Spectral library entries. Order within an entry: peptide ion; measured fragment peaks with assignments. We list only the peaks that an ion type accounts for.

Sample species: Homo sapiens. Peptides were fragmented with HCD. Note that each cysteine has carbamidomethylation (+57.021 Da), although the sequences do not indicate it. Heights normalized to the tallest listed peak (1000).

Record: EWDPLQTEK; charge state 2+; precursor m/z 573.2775
1) mass=129.102, height=122 <y1-H2O>
2) mass=130.086, height=64 <y1-NH3>
3) mass=147.113, height=143 <y1>
4) mass=159.092, height=37 <immonium W>
5) mass=183.149, height=91 <internal-PL-CO>
6) mass=211.144, height=50 <internal-PL>
7) mass=213.087, height=40 <internal-DP>
8) mass=258.145, height=38 <y2-H2O>
9) mass=276.157, height=52 <y2>
10) mass=288.134, height=193 <a2>
11) mass=298.119, height=371 <b2-H2O>
12) mass=326.172, height=34 <internal-DPL>
13) mass=339.203, height=125 <internal-PLQ>
14) mass=349.691, height=37 <y6-NH3^2+>
15) mass=358.203, height=327 <y6^2+>
16) mass=377.203, height=224 <y3>
17) mass=413.146, height=108 <b3-H2O>
18) mass=440.251, height=40 <internal-PLQT>
19) mass=454.230, height=34 <internal-DPLQ>
20) mass=487.252, height=78 <y4-H2O>
21) mass=488.237, height=115 <y4-NH3>
22) mass=505.262, height=169 <y4>
23) mass=510.200, height=99 <b4-H2O>
24) mass=569.293, height=49 <internal-PLQTE>
25) mass=618.349, height=150 <y5>
26) mass=697.391, height=62 <y6-H2O>
27) mass=698.374, height=44 <y6-NH3>
28) mass=715.398, height=1000 <y6>
29) mass=812.417, height=41 <y7-H2O>
30) mass=830.426, height=330 <y7>
Confidence: almost certain, 99%

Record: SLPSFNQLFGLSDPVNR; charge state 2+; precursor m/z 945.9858
1) mass=120.080, height=44 <immonium F>
2) mass=157.097, height=47 <internal-PS-CO>
3) mass=167.081, height=66 <internal-PS-H2O>
4) mass=173.128, height=112 <a2>
5) mass=175.118, height=73 <y1>
6) mass=185.092, height=145 <internal-PS>
7) mass=201.123, height=37 <b2>
8) mass=243.108, height=53 <internal-NQ>
9) mass=262.118, height=26 <internal-FN>
10) mass=272.136, height=32 <y2-NH3>
11) mass=289.161, height=33 <y2>
12) mass=298.175, height=21 <b3>
13) mass=314.150, height=72 <internal-PSF-H2O>
14) mass=332.159, height=47 <internal-PSF>
15) mass=356.192, height=48 <internal-NQL>
16) mass=367.198, height=29 <b4-H2O>
17) mass=390.177, height=32 <internal-FNQ>
18) mass=446.202, height=139 <internal-PSFN>
19) mass=467.272, height=17 <y4-H2O>
20) mass=468.255, height=63 <y4-NH3>
21) mass=485.281, height=1000 <y4>
22) mass=503.260, height=28 <internal-FNQL>
23) mass=574.260, height=129 <internal-PSFNQ>
24) mass=600.310, height=59 <y5>
25) mass=629.297, height=19 <b6-NH3>
26) mass=670.319, height=45 <y6-NH3>
27) mass=687.341, height=181 <y6>
28) mass=800.423, height=52 <y7>
29) mass=845.936, height=36 <y15^2+>
30) mass=857.445, height=350 <y8>
31) mass=1004.513, height=462 <y9>
32) mass=1117.599, height=186 <y10>
33) mass=1245.653, height=94 <y11>
34) mass=1359.698, height=136 <y12>
35) mass=1593.792, height=74 <y14>
36) mass=1690.851, height=69 <y15>
Confidence: almost certain, 99%

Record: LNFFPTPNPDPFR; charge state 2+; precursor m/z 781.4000
1) mass=120.082, height=86 <immonium F>
2) mass=175.120, height=34 <y1>
3) mass=199.110, height=17 <internal-PT>
4) mass=211.109, height=28 <b2-NH3>
5) mass=212.106, height=24 <internal-PN>
6) mass=228.136, height=482 <b2>
7) mass=375.206, height=456 <b3>
8) mass=419.243, height=271 <y3>
9) mass=421.714, height=84 <y7^2+>
10) mass=520.768, height=42 <y9^2+>
11) mass=594.304, height=35 <y10^2+>
12) mass=842.416, height=197 <y7>
13) mass=943.459, height=36 <y8>
14) mass=1040.525, height=1000 <y9>
15) mass=1187.589, height=84 <y10>
16) mass=1334.670, height=88 <y11>
Confidence: almost certain, 99%

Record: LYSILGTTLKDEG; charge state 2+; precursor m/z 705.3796
1) mass=136.076, height=861 <immonium Y>
2) mass=173.128, height=253 <internal-SI-CO>
3) mass=187.071, height=87 <y2-H2O>
4) mass=199.180, height=97 <internal-IL-CO>
5) mass=201.123, height=134 <internal-SI>
6) mass=217.081, height=88 <internal-DE-CO>
7) mass=227.175, height=117 <internal-IL>
8) mass=233.093, height=85 <internal-YS-H2O>
9) mass=242.186, height=98 <internal-LK>
10) mass=245.076, height=126 <internal-DE>
11) mass=249.159, height=977 <a2>
12) mass=251.102, height=112 <internal-YS>
13) mass=277.154, height=473 <b2>
14) mass=296.196, height=160 <internal-SIL-H2O>
15) mass=314.207, height=150 <internal-SIL>
16) mass=346.176, height=1000 <b3-H2O>
17) mass=364.186, height=364 <b3>
18) mass=373.208, height=95 <internal-LGTT>
19) mass=448.203, height=368 <y4>
20) mass=449.275, height=59 <a4>
21) mass=458.246, height=49 <y9-H2O^2+>
22) mass=459.258, height=208 <b4-H2O>
23) mass=477.271, height=64 <b4>
24) mass=561.287, height=149 <y5>
25) mass=662.334, height=103 <y6>
26) mass=745.372, height=150 <y7-H2O>
27) mass=763.380, height=72 <y7>
28) mass=802.389, height=86 <y8-H2O>
29) mass=820.404, height=272 <y8>
30) mass=915.478, height=56 <y9-H2O>
31) mass=933.488, height=207 <y9>
32) mass=1133.600, height=102 <y11>
Confidence: almost certain, 99%

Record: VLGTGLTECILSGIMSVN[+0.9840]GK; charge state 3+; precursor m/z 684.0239
1) mass=129.102, height=175 <y1-H2O>
2) mass=133.043, height=257 <immonium C(cam)>
3) mass=147.113, height=159 <y1>
4) mass=173.128, height=99 <internal-LS-CO>
5) mass=185.164, height=468 <a2>
6) mass=201.122, height=116 <internal-LS>
7) mass=204.134, height=374 <y2>
8) mass=213.159, height=249 <b2>
9) mass=246.126, height=91 <internal-CI-CO>
10) mass=258.146, height=198 <internal-LSG>
11) mass=270.180, height=100 <b3>
12) mass=274.120, height=89 <internal-CI>
13) mass=301.150, height=134 <y3-H2O>
14) mass=319.161, height=1000 <y3>
15) mass=371.227, height=88 <b4>
16) mass=389.185, height=105 <internal-SGIM>
17) mass=391.127, height=104 <internal-TEC>
18) mass=418.228, height=360 <y4>
19) mass=428.249, height=93 <b5>
20) mass=487.251, height=102 <y5-H2O>
21) mass=505.261, height=515 <y5>
22) mass=513.339, height=84 <a6>
23) mass=523.324, height=98 <b6-H2O>
24) mass=541.333, height=150 <b6>
25) mass=624.370, height=122 <b7-H2O>
26) mass=636.300, height=635 <y6>
27) mass=642.382, height=94 <b7>
28) mass=749.385, height=114 <y7>
29) mass=753.414, height=173 <b8-H2O>
30) mass=771.429, height=84 <b8>
31) mass=806.406, height=367 <y8>
32) mass=875.424, height=136 <y9-H2O>
33) mass=893.438, height=713 <y9>
34) mass=913.443, height=214 <b9-H2O>
35) mass=931.452, height=219 <b9>
36) mass=1006.522, height=290 <y10>
37) mass=1026.534, height=114 <b10-H2O>
Confidence: almost certain, 99%

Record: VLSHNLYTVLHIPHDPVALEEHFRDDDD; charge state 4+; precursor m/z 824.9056
1) mass=110.072, height=1000 <immonium H>
2) mass=136.077, height=145 <immonium Y>
3) mass=185.166, height=252 <a2>
4) mass=213.161, height=134 <b2>
5) mass=223.157, height=145 <internal-LH-CO>
6) mass=225.099, height=203 <internal-SH>
7) mass=235.120, height=488 <internal-PH>
8) mass=251.152, height=201 <internal-LH>
9) mass=253.095, height=152 <internal-HD>
10) mass=267.111, height=45 <internal-EH>
11) mass=339.142, height=49 <internal-SHN>
12) mass=350.148, height=480 <internal-PHD>
13) mass=437.252, height=44 <b4>
14) mass=452.230, height=114 <internal-LSHN>
15) mass=460.181, height=95 <y7^2+>
16) mass=551.298, height=109 <b5>
17) mass=635.230, height=46 <y5>
18) mass=639.356, height=376 <b11^2+>
19) mass=645.773, height=48 <y10^2+>
20) mass=664.381, height=97 <b6>
21) mass=695.894, height=86 <b12^2+>
22) mass=779.350, height=137 <y13^2+>
23) mass=782.297, height=204 <y6>
24) mass=827.449, height=109 <b7>
25) mass=836.859, height=43 <y14^2+>
26) mass=837.364, height=49 <y14^2+ M+1>
27) mass=905.398, height=95 <y15^2+>
28) mass=910.486, height=129 <b8-H2O>
29) mass=919.363, height=200 <y7>
30) mass=928.487, height=209 <b8>
31) mass=944.917, height=47 <y16-H2O^2+>
32) mass=953.921, height=714 <y16^2+>
33) mass=1009.549, height=157 <b9-H2O>
34) mass=1027.562, height=264 <b9>
35) mass=1048.403, height=172 <y8>
36) mass=1126.538, height=55 <y19-H2O^2+>
37) mass=1140.647, height=559 <b10>
38) mass=1177.440, height=181 <y9>
39) mass=1290.537, height=113 <y10>
40) mass=1361.568, height=151 <y11>
41) mass=1390.807, height=52 <b12>
42) mass=1557.692, height=422 <y13>
43) mass=1672.714, height=125 <y14>
Confidence: almost certain, 99%